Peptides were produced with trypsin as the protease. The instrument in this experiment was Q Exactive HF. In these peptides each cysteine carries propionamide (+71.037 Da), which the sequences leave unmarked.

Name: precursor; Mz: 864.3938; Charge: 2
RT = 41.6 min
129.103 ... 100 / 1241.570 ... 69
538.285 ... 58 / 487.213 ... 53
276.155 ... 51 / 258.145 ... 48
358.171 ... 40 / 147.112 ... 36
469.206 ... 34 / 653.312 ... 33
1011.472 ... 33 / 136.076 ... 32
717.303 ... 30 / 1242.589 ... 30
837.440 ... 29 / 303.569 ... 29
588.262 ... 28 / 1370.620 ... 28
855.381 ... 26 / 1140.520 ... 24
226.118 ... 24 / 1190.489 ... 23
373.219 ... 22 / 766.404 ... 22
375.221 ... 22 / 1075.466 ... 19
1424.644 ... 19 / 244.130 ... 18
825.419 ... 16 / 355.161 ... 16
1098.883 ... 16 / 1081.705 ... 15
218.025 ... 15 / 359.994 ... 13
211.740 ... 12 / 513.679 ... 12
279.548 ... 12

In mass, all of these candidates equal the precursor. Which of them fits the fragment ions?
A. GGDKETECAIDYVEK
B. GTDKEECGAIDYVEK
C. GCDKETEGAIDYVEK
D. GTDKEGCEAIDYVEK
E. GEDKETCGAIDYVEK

Candidate A: GGDKETECAIDYVEK.

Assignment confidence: confident, 99%
Explained peaks: 147.112 = y1, 276.155 = y2, 375.221 = y3, 538.285 = y4, 653.312 = y5, 837.440 = y7, 1011.472 = y8, 1140.520 = y9, 1241.570 = y10, 1370.620 = y11, 358.171 = b4, 487.213 = b5, 588.262 = b6, 717.303 = b7, 1075.466 = b10, 1190.489 = b11, 129.103 = y1-H2O, 258.145 = y2-H2O, 469.206 = b5-H2O, 855.381 = parent-H2O²⁺, 244.130 = int DK, 136.076 = immonium Y